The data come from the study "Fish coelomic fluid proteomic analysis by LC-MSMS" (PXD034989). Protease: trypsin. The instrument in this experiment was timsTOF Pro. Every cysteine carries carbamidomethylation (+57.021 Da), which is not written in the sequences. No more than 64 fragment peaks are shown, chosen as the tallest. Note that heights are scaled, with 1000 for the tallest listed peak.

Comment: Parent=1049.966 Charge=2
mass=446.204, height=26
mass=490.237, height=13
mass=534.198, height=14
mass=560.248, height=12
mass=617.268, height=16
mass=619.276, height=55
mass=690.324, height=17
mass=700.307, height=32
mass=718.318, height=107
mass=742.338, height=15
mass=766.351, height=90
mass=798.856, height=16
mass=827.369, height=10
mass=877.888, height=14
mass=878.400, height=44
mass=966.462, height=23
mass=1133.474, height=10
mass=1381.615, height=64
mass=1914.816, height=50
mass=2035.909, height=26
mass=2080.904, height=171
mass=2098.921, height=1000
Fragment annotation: [(490.237, "y4"), (619.276, "y5 +E"), (766.351, "y6 +F"), (966.462, "y8 +SL"), (1381.615, "y12"), (798.856, "y15++ +GGT"), (827.369, "y16++ +G"), (877.888, "y17++ +T"), (1914.816, "y18 +C"), (446.204, "b4"), (560.248, "b6 +GG"), (617.268, "b7 +G"), (718.318, "b8 +T"), (1133.474, "b12"), (700.307, "b8-H2O"), (690.324, "a8"), (2098.921, "precursor")]
Proposed peptides:
#1 AICTGGGTPM(ox)GNSLFESNNR	99%
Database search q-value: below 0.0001; Protein: Ribonuclease A-domain domain-containing protein (GSONMT00032415001, A0A060X0G1); Residues: 68-87; Neutral mass: 2097.917 Da